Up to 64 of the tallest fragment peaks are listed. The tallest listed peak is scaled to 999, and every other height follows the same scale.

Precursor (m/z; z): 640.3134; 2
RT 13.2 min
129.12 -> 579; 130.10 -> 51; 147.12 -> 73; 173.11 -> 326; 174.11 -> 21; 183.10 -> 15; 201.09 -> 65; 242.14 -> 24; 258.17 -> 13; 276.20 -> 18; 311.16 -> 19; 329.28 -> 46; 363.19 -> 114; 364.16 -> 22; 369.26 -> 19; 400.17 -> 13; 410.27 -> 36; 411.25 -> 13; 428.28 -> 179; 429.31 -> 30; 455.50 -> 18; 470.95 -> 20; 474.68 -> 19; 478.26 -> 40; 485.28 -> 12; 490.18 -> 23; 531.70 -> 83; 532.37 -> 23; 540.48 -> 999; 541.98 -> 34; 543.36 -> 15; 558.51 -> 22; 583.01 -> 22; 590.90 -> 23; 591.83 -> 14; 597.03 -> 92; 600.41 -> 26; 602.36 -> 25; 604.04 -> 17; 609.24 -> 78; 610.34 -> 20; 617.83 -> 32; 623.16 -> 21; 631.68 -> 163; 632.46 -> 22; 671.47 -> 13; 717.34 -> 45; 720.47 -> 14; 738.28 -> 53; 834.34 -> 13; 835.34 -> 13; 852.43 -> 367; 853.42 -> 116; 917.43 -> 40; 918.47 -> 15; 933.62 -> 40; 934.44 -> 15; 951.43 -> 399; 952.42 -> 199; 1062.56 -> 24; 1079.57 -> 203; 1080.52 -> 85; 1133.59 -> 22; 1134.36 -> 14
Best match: SIKVNEMDSEK (confident, 99%)
Matched intensity: 83% | Backbone bonds with an ion: 10 of 10 | Species: Ruminiclostridium cellulolyticum | Order taken from the database: none
Peaks accounted for: y1 (147.12), y2 (276.20), y3 (363.19), y4 (478.26), y5 (609.24), y6 (738.28), y7 (852.43), y8 (951.43), y9 (1079.57), y9++ (540.48), y10++ (597.03), b2 (201.09), b3 (329.28), b4 (428.28), b8 (917.43), b10 (1133.59), y1-H2O (129.12), y9-NH3 (1062.56), b4-H2O (410.27), a2 (173.11), y9-H2O++ or y9-NH3++ (531.70), y3 isotope (364.16), b4 isotope (429.31), y5 isotope (610.34), y7 isotope (853.42), b8 isotope (918.47), y8 isotope (952.42), y9 isotope (1080.52)

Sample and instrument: Conditions of this sample: organism: Ruminiclostridium cellulolyticum + Desulfovibrio vulgaris + Methanospirillum hungatei + Methanosaeta concilii; strain: H10 + Hildenborough + JF-1 + GP6; material: cells (quad-culture cell pellet); medium: modified VM medium with 10 g/L cellulose. Proteolysis: trypsin. Mass spectrometer: LTQ Orbitrap Elite. Fragmentation method: HCD. Low-resolution MS/MS; allow 0.5 m/z on fragment masses.